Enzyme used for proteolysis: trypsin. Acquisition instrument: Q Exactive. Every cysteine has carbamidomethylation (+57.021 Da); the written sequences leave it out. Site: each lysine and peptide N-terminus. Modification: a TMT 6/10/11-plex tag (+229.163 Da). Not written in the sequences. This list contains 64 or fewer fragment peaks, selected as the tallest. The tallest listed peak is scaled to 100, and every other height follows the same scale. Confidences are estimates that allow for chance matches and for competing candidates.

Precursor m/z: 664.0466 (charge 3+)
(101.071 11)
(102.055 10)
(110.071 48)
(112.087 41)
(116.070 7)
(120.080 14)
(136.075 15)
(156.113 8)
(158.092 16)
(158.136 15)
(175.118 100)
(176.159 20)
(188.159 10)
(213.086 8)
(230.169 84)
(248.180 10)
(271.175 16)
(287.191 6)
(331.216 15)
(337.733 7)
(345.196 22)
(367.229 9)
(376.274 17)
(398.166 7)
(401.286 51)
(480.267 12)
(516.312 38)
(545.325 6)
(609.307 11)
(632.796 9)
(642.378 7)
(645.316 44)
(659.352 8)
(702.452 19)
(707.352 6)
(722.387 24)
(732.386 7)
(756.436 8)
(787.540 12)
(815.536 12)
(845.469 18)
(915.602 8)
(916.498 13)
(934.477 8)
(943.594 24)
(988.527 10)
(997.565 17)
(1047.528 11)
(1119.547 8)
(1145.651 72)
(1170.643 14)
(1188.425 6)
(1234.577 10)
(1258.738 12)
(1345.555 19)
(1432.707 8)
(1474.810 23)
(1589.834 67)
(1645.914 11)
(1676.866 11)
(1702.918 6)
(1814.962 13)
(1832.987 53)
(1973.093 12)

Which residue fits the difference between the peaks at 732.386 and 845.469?
The interval measures 113.083 and matches leucine or isoleucine (L/I), residue mass 113.084.

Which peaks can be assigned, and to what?
imm Q (101.071), imm R-17 (112.087), y1-17 (158.092), y1 (175.118), intact tag (230.169), y2-17 (271.175), b1 (345.196), y3 (401.286), y4 (516.312), b2 (702.452), y6 (732.386), a3 (787.540), b3 (815.536), y7 (845.469), a4 (915.602), b4 (943.594), y9 (1047.528), b6 (1145.651), b7 (1258.738), b9 (1474.810), b10 (1589.834), y12 (1645.914), b11 (1702.918)

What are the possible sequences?
DKIQSDLTDDIIR (99%)

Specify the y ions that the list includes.
y1, y3, y4, y6, y7, y9 and y12.